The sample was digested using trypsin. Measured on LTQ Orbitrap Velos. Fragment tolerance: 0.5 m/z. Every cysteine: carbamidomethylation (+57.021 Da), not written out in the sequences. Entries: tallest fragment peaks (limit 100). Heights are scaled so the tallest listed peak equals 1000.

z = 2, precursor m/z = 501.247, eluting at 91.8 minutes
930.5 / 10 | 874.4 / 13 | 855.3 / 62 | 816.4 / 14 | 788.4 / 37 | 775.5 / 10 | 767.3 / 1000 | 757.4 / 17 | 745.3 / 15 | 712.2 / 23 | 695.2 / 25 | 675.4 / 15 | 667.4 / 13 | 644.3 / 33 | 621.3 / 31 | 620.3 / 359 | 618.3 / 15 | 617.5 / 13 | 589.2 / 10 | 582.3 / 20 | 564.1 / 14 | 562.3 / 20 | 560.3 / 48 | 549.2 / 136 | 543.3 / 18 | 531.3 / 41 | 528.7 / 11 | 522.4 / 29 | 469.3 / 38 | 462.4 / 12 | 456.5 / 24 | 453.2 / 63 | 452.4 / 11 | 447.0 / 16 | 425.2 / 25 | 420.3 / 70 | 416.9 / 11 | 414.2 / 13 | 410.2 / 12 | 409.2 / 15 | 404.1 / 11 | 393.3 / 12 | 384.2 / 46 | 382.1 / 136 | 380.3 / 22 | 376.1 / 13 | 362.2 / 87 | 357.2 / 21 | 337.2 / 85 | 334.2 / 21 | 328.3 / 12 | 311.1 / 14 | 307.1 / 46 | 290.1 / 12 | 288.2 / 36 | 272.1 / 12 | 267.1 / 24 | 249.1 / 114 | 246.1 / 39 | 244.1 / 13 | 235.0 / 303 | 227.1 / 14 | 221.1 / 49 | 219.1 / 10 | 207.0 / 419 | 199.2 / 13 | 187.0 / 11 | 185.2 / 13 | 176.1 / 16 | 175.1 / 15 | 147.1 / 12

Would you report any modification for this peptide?
None.

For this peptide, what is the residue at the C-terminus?
K (lysine).

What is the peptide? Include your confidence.
AYFAELCK, almost certain

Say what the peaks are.
767.3 y(6) | 207.0 a(2) | 620.3 y(5) | 235.0 b(2) | 382.1 b(3) | 549.2 y(4) | 420.3 y(3) | 453.2 b(4) | 855.3 b(7) | 307.1 y(2) | 384.2 y(6)²⁺ | 531.3 y(4)-H2O | 621.3 y(5) isotope | 425.2 a(4) | 695.2 b(6)

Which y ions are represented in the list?
y2, y3, y4, y5 and y6.

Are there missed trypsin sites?
Zero missed sites.

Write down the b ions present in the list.
b2, b3, b4, b6 and b7.